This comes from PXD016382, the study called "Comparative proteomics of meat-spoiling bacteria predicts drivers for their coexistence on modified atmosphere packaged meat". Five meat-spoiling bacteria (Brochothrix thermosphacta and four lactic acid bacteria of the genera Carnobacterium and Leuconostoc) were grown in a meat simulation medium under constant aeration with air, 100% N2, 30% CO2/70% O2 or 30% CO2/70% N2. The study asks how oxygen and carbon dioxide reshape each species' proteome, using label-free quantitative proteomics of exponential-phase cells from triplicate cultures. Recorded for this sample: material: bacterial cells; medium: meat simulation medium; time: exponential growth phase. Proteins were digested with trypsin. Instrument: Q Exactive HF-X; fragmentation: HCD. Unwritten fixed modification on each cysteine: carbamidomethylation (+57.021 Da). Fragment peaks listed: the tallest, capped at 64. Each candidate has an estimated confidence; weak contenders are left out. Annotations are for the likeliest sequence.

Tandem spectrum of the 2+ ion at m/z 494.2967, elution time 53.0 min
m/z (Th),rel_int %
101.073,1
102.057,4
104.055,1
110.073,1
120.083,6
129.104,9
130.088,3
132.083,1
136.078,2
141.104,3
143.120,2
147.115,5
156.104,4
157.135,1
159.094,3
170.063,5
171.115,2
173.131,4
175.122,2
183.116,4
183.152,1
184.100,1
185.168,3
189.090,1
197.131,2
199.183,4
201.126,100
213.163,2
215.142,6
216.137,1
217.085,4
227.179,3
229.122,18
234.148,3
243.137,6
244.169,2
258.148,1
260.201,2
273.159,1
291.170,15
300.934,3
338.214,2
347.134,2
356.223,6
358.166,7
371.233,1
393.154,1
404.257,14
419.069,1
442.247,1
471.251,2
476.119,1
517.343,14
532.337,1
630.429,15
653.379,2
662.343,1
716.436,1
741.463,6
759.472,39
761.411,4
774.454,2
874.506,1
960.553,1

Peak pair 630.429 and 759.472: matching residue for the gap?
It works out to 129.043, which fits glutamate (E) (residue mass 129.043).

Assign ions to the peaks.
102.057 = imm E | 129.104 = y1-H2O | 130.088 = y1-NH3 | 143.120 = internal-LG-CO | 147.115 = y1 | 171.115 = internal-LG | 199.183 = internal-IL-CO | 201.126 = a2 | 215.142 = internal-IE-CO | 216.137 = y2-H2O | 227.179 = internal-IL | 229.122 = b2 | 234.148 = y2 | 243.137 = internal-IE | 258.148 = internal-LGS | 273.159 = y3-H2O | 291.170 = y3 | 338.214 = internal-IEI-H2O | 356.223 = internal-IEI | 358.166 = b3 | 371.233 = y7-H2O++ | 404.257 = y4 | 471.251 = b4 | 517.343 = y5 | 630.429 = y6 | 741.463 = y7-H2O | 759.472 = y7

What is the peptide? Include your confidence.
DIEILLGSK [99%]